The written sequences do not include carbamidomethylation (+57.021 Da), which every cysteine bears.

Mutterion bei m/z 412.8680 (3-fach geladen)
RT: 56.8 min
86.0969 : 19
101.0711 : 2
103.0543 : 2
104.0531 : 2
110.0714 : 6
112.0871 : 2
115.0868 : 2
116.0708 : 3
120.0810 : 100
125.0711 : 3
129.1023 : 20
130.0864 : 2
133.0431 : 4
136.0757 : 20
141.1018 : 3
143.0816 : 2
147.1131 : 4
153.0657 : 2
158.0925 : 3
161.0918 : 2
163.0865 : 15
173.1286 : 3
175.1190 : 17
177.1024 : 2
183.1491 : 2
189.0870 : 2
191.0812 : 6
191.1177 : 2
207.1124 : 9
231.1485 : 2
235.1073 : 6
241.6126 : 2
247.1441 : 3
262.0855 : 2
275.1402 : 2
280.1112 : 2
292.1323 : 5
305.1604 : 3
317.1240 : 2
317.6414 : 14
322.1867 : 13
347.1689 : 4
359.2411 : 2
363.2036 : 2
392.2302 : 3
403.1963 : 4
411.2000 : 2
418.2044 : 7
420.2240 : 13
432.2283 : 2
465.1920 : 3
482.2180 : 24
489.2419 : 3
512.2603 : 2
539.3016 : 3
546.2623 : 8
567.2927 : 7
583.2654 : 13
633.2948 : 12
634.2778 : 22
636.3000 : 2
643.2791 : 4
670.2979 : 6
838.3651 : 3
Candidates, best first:
1. KYAGFSTCFR: 0.90
Elemental formula: C56H81N15O15S
Theoretical neutral mass: 1235.5757 Da
Precursor mass error: +5.2 ppm
Matched intensity: 58%
Bond coverage: 7 of 9
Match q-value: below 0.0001
Source protein: serine--tRNA ligase (NEMVEDRAFT_v1g239510, A7RN37)
Organism: Nematostella vectensis
Order taken from the database: K1-A3
Marked peaks:
86.0969 : 19 (unknown)
101.0711 : 2 (unknown)
103.0543 : 2 (unknown)
104.0531 : 2 (unknown)
110.0714 : 6 (unknown)
112.0871 : 2 (R-NH3 immonium)
115.0868 : 2 (unknown)
116.0708 : 3 (unknown)
120.0810 : 100 (F immonium)
125.0711 : 3 (unknown)
129.1023 : 20 (unknown)
130.0864 : 2 (unknown)
133.0431 : 4 (C(cam) immonium)
136.0757 : 20 (Y immonium)
141.1018 : 3 (unknown)
143.0816 : 2 (unknown)
147.1131 : 4 (unknown)
153.0657 : 2 (unknown)
158.0925 : 3 (y1-NH3)
161.0918 : 2 (internal ST-CO)
163.0865 : 15 (unknown)
173.1286 : 3 (unknown)
175.1190 : 17 (y1)
177.1024 : 2 (unknown)
183.1491 : 2 (unknown)
189.0870 : 2 (internal ST)
191.0812 : 6 (unknown)
191.1177 : 2 (unknown)
207.1124 : 9 (internal YA-CO)
231.1485 : 2 (unknown)
235.1073 : 6 (internal YA)
241.6126 : 2 (y3++)
247.1441 : 3 (unknown)
262.0855 : 2 (internal TC)
275.1402 : 2 (b2-NH3)
280.1112 : 2 (unknown)
292.1323 : 5 (y7+++)
305.1604 : 3 (y2-NH3)
317.1240 : 2 (unknown)
317.6414 : 14 (unknown)
322.1867 : 13 (y2)
347.1689 : 4 (unknown)
359.2411 : 2 (unknown)
363.2036 : 2 (b3)
392.2302 : 3 (a4)
403.1963 : 4 (b4-NH3)
411.2000 : 2 (unknown)
418.2044 : 7 (unknown)
420.2240 : 13 (b4)
432.2283 : 2 (unknown)
465.1920 : 3 (y3-NH3)
482.2180 : 24 (y3)
489.2419 : 3 (unknown)
512.2603 : 2 (unknown)
539.3016 : 3 (a5)
546.2623 : 8 (unknown)
567.2927 : 7 (b5)
583.2654 : 13 (y4)
633.2948 : 12 (unknown)
634.2778 : 22 (unknown)
636.3000 : 2 (unknown)
643.2791 : 4 (unknown)
670.2979 : 6 (y5)
838.3651 : 3 (unknown)

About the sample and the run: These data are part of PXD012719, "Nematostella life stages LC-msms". The sample was taken from Nematostella vectensis. Protein digestion was performed with trypsin. The instrument in this experiment was Q Exactive; ions were fragmented by HCD.